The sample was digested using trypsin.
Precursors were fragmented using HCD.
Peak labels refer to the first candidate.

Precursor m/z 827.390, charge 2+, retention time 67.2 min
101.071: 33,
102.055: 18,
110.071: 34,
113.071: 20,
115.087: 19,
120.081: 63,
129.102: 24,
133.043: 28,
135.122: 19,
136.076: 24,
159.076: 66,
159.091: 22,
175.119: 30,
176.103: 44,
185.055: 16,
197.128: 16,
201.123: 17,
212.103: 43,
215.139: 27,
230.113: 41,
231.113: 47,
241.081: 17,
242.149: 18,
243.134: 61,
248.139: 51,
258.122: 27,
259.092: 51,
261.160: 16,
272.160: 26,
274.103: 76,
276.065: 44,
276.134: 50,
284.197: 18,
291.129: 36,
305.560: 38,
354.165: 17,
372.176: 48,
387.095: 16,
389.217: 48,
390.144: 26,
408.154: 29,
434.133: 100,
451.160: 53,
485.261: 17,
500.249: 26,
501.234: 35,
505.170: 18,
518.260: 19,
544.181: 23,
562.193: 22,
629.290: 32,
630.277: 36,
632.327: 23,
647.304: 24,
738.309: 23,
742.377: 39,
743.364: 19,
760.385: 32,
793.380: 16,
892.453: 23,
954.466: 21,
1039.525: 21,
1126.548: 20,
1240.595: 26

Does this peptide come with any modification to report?
Yes. Mods: carbamidomethylation on C11 and citrullination on R13.

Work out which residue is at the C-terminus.
Arginine [R].

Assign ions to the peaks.
101.07 -> a1 | 102.06 -> immonium E | 120.08 -> immonium F | 133.04 -> immonium C(cam) | 159.08 -> y1-NH3 | 176.10 -> y1 | 197.13 -> LT-H2O internal | 212.10 -> TQ-H2O internal | 215.14 -> LT internal | 230.11 -> TQ internal | 241.08 -> EE-H2O internal | 243.13 -> LE internal | 248.14 -> a2 | 258.12 -> b2-H2O | 259.09 -> EE internal | 261.16 -> FL internal | 274.10 -> y2-NH3 | 276.07 -> C[Carbamidomethyl]D internal | 276.13 -> b2 | 291.13 -> y2 | 354.17 -> LEE-H2O internal | 372.18 -> LEE internal | 389.22 -> b3 | 390.14 -> TQC[Carbamidomethyl] internal | 434.13 -> y3-NH3 | 451.16 -> y3 | 485.26 -> LEEL internal | 500.25 -> b4-H2O | 501.23 -> b4-NH3 | 505.17 -> TQC[Carbamidomethyl]D internal | 518.26 -> b4 | 562.19 -> y4-NH3 | 629.29 -> b5-H2O | 630.28 -> b5-NH3 | 647.30 -> b5 | 742.38 -> b6-H2O | 743.36 -> b6-NH3 | 760.39 -> b6

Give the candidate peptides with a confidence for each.
1. QFLEELLTTQC[Carbamidomethyl]DR[Deamidated] 90%

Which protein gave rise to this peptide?
Myosin regulatory light chain 11 (Myl11, P97457), residues 118 to 130 (other genes whose proteins hold it: 1).

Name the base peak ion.
Assignment for m/z 434.133: y3-NH3, i.e. the last 3 residues (CDR), charge 1+ after loss of ammonia.

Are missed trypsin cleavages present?
Count: 0.